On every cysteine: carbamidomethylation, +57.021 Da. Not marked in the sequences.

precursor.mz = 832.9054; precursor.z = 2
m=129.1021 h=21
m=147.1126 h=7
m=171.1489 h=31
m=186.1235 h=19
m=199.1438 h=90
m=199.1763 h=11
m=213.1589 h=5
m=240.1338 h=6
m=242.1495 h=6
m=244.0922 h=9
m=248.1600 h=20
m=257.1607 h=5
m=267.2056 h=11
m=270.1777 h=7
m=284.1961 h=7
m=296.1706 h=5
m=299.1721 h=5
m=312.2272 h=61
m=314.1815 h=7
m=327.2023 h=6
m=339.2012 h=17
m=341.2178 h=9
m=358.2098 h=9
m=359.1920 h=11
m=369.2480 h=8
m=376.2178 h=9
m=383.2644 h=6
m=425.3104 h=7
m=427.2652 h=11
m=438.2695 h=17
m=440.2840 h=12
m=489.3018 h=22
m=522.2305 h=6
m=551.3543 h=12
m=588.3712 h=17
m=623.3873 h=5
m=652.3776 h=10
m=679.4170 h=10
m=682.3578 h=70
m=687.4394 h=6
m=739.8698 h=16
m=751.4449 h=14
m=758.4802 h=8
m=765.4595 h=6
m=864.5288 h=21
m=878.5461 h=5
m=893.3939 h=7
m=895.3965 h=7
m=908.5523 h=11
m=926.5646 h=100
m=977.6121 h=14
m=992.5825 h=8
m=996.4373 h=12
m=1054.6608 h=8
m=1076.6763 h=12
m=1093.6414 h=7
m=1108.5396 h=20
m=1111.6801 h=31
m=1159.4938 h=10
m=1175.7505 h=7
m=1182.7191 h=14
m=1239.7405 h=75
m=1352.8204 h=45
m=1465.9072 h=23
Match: ADDVRPEVTWSFSR (0.60); anything else (0.40)
Observed mass: 1663.796 Da
Assignments: 682.3578: y(11)(2+), 1108.5396: y(9), 739.8698: y(12)(2+)

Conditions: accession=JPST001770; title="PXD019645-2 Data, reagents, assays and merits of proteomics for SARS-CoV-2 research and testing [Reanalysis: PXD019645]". The protein sample was treated with trypsin for digestion. The mass spectrometer used for acquisition was Orbitrap Fusion Lumos.